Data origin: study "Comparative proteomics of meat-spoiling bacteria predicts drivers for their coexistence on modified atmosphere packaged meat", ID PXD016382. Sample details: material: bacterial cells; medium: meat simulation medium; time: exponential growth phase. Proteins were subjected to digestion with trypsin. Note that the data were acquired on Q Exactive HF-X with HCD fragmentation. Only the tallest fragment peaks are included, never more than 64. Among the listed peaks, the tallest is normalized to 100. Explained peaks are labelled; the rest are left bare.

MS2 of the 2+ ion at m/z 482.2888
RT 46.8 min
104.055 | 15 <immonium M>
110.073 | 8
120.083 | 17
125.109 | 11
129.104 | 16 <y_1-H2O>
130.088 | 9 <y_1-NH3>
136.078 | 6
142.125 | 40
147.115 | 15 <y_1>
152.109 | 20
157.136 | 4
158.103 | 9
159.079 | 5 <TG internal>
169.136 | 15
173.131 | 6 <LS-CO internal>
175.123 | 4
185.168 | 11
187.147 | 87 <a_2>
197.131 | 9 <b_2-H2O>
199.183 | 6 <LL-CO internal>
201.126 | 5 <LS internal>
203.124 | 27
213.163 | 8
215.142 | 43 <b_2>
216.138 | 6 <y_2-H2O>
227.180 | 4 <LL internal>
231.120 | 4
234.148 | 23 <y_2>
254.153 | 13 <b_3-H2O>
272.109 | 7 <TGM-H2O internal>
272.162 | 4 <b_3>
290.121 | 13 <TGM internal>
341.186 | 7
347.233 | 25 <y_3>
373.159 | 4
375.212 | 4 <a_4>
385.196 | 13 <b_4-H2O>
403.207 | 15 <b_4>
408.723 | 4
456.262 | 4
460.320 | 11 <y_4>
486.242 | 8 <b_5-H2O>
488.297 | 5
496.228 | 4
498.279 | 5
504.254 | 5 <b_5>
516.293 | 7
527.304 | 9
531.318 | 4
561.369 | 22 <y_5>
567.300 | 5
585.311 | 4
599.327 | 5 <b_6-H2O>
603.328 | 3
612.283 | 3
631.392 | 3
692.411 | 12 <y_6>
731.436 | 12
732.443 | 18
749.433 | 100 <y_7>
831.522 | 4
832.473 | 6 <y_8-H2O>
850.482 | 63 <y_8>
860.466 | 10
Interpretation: LTGMTLLSK
ID confidence: confident
Mods: none | Chemical formula: C42H78N10O13S | Calculated monoisotopic mass: 962.5471 Da | Matched intensity: 65% | Bond coverage: 8 of 8 | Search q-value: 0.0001 | From protein: phosphoenolpyruvate--glycerone phosphotransferase (dhaL, A0A1D2KTQ8) | Organism: Brochothrix thermosphacta | Measured neutral mass: 962.563 Da | Residues whose order the peaks leave open: none